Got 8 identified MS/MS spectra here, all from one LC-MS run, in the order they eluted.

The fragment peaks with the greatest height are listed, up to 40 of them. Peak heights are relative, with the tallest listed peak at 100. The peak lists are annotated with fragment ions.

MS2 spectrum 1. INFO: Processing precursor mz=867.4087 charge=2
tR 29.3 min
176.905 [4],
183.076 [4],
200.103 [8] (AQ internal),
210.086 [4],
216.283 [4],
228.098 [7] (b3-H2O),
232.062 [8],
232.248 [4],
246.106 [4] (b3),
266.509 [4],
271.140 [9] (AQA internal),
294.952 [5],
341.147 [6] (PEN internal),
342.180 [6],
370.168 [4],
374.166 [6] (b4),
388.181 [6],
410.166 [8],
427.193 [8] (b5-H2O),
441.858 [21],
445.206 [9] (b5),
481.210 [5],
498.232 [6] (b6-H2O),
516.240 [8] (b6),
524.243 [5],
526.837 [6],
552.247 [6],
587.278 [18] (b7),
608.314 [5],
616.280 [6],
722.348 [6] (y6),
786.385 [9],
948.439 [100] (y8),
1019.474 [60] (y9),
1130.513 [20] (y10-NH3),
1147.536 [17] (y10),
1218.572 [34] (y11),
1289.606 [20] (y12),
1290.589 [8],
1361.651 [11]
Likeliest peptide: SSAQAAAQAPENFQEGK [very strong, 99%]
Calculated mass: 1732.8016 Da
Cleavages seen: 8 of 16
Protein match: Transcription initiation factor TFIID subunit 7-like (TAF7L, Q5H9L4)

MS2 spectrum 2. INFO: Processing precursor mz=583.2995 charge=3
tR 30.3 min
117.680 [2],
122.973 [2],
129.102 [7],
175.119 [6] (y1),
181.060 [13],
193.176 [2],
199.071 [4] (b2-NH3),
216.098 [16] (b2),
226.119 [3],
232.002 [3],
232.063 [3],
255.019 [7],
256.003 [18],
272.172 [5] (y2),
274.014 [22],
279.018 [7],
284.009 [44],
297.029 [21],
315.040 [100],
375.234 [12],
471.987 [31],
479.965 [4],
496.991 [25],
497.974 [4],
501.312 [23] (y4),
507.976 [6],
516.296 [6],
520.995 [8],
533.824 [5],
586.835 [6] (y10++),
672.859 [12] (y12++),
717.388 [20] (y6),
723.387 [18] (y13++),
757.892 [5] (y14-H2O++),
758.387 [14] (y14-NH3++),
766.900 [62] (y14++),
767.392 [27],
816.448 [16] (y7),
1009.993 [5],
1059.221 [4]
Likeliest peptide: SQSTGDIDKVTDTKPR [very strong, 99%]
Calculated mass: 1746.8748 Da
Cleavages seen: 9 of 15
Protein match: Transcription initiation factor TFIID subunit 1 (TAF1, P21675)

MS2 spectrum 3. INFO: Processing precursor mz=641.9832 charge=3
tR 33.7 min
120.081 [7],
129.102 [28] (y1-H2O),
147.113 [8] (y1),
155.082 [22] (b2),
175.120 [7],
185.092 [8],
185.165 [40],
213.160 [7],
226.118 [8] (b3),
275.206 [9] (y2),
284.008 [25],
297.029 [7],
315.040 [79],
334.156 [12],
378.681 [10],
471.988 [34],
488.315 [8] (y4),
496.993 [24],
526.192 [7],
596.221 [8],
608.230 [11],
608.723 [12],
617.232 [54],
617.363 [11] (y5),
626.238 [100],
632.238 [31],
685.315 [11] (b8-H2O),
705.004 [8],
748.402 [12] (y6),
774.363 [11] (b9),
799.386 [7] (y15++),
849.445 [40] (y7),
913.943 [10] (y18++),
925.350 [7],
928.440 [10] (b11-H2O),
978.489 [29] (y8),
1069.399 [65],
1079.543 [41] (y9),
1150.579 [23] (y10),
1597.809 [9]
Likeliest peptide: PGATTTSSAATETMENVKK [very strong, 99%]
Calculated mass: 1922.9255 Da
Cleavages seen: 13 of 18
Protein match: Transcription initiation factor TFIID subunit 4 (TAF4, O00268)

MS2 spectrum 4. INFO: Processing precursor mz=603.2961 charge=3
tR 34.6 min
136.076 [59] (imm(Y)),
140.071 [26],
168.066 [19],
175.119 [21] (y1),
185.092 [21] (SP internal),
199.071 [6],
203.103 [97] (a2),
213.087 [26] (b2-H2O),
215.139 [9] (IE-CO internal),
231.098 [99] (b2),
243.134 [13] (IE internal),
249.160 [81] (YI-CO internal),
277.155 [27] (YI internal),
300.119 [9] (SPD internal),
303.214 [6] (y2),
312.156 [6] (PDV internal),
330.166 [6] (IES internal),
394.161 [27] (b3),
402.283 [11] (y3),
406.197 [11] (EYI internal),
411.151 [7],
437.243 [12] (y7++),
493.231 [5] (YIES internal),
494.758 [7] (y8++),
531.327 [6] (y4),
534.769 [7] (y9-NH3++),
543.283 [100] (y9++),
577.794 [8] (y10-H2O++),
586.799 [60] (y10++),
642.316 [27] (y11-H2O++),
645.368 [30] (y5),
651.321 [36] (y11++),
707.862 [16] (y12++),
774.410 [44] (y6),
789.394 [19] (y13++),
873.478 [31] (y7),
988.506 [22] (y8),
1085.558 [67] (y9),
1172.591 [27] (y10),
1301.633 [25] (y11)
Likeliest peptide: TEYIESPDVENEVKR [very strong, 99%]
Calculated mass: 1806.8636 Da
Cleavages seen: 13 of 14
Protein match: Transcription initiation factor TFIID subunit 7-like (TAF7L, Q5H9L4)

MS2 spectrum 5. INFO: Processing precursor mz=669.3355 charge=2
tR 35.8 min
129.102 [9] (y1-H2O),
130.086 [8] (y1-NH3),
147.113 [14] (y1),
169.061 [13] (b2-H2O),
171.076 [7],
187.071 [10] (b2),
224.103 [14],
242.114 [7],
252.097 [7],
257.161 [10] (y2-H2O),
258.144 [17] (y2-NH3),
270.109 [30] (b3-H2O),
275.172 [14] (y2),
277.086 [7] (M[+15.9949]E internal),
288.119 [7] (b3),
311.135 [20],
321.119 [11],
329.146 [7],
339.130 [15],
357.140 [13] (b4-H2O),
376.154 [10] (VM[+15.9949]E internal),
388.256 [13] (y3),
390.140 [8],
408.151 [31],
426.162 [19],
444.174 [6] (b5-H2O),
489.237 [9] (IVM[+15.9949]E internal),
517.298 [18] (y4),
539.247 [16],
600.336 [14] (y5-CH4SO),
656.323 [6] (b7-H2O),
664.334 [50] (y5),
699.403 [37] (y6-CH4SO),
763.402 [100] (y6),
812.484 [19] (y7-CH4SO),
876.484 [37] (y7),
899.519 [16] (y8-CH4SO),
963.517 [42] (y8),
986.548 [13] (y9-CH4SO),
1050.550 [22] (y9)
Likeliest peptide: EGTSSIVM[+15.9949]EIQK [very strong, 99%]
Calculated mass: 1336.6544 Da
Cleavages seen: 10 of 11
Protein match: Transcription initiation factor TFIID subunit 7-like (TAF7L, Q5H9L4)

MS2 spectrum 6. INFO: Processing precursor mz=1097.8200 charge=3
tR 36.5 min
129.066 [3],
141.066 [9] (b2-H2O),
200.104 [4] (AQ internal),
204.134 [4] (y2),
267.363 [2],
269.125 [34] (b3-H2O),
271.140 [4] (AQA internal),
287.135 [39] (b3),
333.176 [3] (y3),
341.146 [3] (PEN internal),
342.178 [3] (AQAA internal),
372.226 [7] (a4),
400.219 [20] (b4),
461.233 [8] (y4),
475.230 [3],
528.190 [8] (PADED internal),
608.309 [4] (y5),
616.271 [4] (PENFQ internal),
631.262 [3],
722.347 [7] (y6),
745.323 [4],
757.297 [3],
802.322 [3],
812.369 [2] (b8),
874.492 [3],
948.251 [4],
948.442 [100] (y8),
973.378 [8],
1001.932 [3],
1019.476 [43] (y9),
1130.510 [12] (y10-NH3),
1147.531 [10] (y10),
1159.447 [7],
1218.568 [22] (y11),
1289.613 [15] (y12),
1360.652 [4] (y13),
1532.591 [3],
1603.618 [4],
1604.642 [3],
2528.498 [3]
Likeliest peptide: GTQIPADEDTQTDADSSAQAAAQAPENFQEGK [strong, 90%]
Calculated mass: 3290.4447 Da
Cleavages seen: 14 of 31
Protein match: Transcription initiation factor TFIID subunit 7-like (TAF7L, Q5H9L4)

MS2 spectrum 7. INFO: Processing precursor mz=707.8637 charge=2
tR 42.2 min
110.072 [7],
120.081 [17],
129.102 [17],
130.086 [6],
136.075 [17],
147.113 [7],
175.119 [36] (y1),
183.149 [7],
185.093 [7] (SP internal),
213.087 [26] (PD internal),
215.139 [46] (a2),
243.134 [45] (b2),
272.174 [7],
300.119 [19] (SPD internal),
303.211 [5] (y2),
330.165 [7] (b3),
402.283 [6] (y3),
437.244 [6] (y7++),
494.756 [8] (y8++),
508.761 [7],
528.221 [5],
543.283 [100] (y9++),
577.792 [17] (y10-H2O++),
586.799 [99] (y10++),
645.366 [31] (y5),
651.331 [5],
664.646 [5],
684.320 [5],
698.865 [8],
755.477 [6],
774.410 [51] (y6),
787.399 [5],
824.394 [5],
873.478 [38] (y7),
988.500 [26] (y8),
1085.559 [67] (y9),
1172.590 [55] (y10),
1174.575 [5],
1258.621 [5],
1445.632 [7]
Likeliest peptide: IESPDVENEVKR [very strong, 99%]
Calculated mass: 1413.7100 Da
Cleavages seen: 9 of 11
Protein match: Transcription initiation factor TFIID subunit 7-like (TAF7L, Q5H9L4)

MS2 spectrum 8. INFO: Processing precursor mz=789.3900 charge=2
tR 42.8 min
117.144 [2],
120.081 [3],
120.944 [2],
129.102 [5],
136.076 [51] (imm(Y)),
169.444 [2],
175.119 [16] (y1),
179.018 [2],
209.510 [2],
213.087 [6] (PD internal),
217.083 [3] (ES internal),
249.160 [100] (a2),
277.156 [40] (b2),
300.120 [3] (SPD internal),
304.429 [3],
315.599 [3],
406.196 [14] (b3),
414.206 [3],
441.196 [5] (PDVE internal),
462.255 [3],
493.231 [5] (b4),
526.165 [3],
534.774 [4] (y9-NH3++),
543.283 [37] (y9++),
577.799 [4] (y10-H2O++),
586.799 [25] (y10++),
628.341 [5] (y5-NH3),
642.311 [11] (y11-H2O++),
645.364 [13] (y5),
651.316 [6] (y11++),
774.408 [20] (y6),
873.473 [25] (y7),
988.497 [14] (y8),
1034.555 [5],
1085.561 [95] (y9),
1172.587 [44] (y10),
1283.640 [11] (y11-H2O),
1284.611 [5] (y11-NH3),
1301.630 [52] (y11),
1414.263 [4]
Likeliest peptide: YIESPDVENEVKR [strong, 90%]
Calculated mass: 1576.7733 Da
Cleavages seen: 8 of 12
Protein match: Transcription initiation factor TFIID subunit 7-like (TAF7L, Q5H9L4)

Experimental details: Biological source: Homo sapiens. Fragment ions were generated by HCD.